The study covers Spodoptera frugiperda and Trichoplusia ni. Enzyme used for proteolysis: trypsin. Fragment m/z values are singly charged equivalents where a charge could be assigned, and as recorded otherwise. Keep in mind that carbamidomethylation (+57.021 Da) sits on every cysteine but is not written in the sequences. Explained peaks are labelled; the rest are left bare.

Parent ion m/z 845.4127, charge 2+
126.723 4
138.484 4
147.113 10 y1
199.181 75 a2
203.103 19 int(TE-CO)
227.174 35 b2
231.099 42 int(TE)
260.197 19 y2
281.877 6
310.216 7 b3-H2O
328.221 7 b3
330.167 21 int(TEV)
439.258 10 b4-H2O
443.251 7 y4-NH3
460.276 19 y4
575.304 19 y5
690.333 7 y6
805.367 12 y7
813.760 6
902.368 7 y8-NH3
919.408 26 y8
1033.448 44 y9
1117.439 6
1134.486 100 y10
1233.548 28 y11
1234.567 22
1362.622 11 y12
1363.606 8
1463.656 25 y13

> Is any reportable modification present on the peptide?
None to report.

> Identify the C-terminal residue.
K, lysine.

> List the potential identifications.
- LITEVTNNDDDAEIK 0.99

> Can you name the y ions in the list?
y1, y2, y4, y5, y6, y7, y8, y9, y10, y11, y12 and y13.

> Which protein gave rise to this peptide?
THAP domain-containing protein 1-like isoform X1 (LOC113497987, A0A7E5VZ86, Trichoplusia ni), residues 87 to 101.